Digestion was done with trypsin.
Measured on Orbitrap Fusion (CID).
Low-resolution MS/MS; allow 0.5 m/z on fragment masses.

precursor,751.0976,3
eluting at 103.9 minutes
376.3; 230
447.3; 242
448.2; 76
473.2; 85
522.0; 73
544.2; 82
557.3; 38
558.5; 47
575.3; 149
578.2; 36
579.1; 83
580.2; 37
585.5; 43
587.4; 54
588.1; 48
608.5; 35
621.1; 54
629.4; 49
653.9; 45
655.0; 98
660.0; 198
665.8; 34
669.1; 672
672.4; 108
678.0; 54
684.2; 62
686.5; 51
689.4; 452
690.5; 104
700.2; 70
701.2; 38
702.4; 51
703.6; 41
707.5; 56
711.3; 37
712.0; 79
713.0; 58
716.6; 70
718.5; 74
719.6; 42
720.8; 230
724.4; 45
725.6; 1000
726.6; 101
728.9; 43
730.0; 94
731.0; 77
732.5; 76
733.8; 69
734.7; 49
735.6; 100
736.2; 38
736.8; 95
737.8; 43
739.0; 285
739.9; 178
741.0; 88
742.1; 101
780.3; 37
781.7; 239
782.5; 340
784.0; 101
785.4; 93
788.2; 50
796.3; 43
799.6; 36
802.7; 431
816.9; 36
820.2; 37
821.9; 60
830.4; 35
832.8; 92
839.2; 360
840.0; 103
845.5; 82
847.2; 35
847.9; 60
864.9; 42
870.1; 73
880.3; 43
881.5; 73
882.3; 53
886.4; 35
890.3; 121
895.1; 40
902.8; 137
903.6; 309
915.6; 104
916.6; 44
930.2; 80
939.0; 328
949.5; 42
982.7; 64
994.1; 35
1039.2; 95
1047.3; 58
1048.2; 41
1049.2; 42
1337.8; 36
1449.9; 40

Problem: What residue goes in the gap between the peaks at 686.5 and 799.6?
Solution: It works out to 113.1, which fits leucine or isoleucine (L/I) (residue mass 113.1).

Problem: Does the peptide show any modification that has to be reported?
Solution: Yes. Modification(s): a TMT 6/10/11-plex tag on the N-terminus and a TMT 6/10/11-plex tag on K14.

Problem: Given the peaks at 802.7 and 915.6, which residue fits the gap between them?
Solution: The observed gap, 112.9, agrees with the residue mass of leucine or isoleucine (L/I), 113.1.

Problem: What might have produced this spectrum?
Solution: [+229.1629]-RNWIWTSYIINQAK[+229.1629], probability 0.99

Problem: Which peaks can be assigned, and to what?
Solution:
| m/z | ion |
|---|---|
| 376.3 | y1 |
| 447.3 | y2 |
| 448.2 | y2 13C |
| 575.3 | y3 |
| 587.4 | b7^2 |
| 660.0 | b8-H2O^2 |
| 669.1 | b8^2 |
| 672.4 | y4-NH3 |
| 686.5 | b3 |
| 689.4 | y4 |
| 690.5 | y4 13C |
| 725.6 | b9^2 |
| 799.6 | b4 |
| 802.7 | y5 |
| 839.2 | b11^2 |
| 902.8 | b12^2 |
| 915.6 | y6 |
| 916.6 | y6 13C |
| 939.0 | b13^2 |
| 1449.9 | b9 |

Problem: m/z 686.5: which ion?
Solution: Ion b3 is the peak at m/z 686.5: the first 3 residues (RNW), charge 1+.

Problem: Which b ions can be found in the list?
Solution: b3, b4, b7, b8, b9, b11, b12 and b13.

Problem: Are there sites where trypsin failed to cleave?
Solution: Missed cleavage count: 1; located after R1.

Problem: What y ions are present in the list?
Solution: y1, y2, y3, y4, y5 and y6.